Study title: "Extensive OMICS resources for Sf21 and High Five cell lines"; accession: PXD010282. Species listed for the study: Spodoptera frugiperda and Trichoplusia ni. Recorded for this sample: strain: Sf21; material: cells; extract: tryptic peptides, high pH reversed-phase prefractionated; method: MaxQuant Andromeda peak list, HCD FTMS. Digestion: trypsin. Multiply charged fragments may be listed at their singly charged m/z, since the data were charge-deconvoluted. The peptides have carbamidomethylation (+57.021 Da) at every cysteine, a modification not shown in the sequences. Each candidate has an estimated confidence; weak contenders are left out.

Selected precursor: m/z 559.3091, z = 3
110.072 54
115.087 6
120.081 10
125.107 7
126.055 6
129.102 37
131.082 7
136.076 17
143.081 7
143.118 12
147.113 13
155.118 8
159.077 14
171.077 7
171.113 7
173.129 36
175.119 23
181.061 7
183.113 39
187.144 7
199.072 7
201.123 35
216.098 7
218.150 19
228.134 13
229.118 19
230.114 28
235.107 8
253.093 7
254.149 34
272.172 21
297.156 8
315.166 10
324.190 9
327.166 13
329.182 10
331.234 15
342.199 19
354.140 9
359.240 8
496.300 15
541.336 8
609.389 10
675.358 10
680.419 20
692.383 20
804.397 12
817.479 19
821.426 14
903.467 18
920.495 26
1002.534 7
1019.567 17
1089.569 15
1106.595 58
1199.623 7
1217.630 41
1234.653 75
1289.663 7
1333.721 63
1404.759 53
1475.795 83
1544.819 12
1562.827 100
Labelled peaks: y14 (1562.827), y13 (1475.795), y10 (1234.653), y11 (1333.721), y9 (1106.595), b13 (1404.759), y10-NH3 (1217.630), b2-H2O (183.113), a2 (173.129), b2 (201.123), b3-H2O (254.149), int SAA (230.114), y7 (920.495), y1 (175.119), y2 (272.172), y5 (692.383), int VE (229.118), y7-NH3 (903.467), imm Y (136.076), y8 (1019.567), y9-NH3 (1089.569), int SA (159.077), y6 (821.426), int VQ (228.134), int AV-CO (143.118), y6-NH3 (804.397), y14-H2O (1544.819), int VQS (315.166), int SAAV (329.182), y5-NH3 (675.358), int VQS-H2O (297.156), y8-NH3 (1002.534), int SA-CO (131.082), int QS (216.098), int AA (143.081), int AV (171.113), int AA-CO (115.087)
Proposed peptide: LSAAVQSVVEYTRPR [firm, 99%]
Monoisotopic mass: 1674.9053 Da; Share of listed intensity explained: 73%; Bonds covered: 11 of 14; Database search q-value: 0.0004; Protein match: Complex I assembly factor ACAD9, mitochondrial (LOC118278532, A0A9R0DHK0)